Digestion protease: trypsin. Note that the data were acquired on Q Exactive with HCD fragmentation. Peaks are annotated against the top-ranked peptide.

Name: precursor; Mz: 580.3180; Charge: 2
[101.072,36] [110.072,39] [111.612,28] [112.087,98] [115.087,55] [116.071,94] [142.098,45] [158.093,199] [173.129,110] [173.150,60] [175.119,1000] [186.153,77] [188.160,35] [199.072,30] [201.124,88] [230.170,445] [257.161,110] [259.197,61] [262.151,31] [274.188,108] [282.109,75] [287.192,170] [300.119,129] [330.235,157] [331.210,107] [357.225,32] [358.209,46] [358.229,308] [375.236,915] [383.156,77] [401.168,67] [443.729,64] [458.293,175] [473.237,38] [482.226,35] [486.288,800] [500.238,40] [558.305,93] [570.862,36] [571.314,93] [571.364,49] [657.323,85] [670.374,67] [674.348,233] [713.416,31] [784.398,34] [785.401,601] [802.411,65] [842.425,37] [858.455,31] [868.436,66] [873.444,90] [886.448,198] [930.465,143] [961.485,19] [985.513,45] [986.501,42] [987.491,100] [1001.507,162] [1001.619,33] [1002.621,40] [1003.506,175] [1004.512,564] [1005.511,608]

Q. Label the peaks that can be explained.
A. [(175.119, "y1"), (274.188, "y2"), (375.236, "y3"), (674.348, "y6"), (802.411, "y7"), (873.444, "y8"), (287.192, "b1"), (358.229, "b2"), (486.288, "b3"), (670.374, "b5"), (785.401, "b6"), (886.448, "b7"), (985.513, "b8"), (158.093, "y1-NH3"), (257.161, "y2-NH3"), (357.225, "y3-H2O"), (358.209, "y3-NH3"), (473.237, "y4-NH3"), (657.323, "y6-NH3"), (784.398, "y7-H2O"), (868.436, "b7-H2O"), (259.197, "a1"), (330.235, "a2"), (458.293, "a3"), (858.455, "a7"), (571.314, "parent-H2O 2+"), (173.129, "TV-CO internal"), (201.124, "TV internal"), (282.109, "PSD-H2O internal"), (300.119, "PSD internal"), (401.168, "PSDT internal"), (500.238, "PSDTV internal"), (101.072, "Q immonium"), (112.087, "R-NH3 immonium"), (230.170, "intact tag")]

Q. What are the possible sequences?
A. [TMT6plex]-GAQPSDTVR
Conf.: 99%

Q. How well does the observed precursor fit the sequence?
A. Calculated m/z 580.3171 implies an error of +1.6 ppm.

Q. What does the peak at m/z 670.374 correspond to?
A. At m/z 670.374: b5, corresponding to the first 5 residues (GAQPS), charge 1+.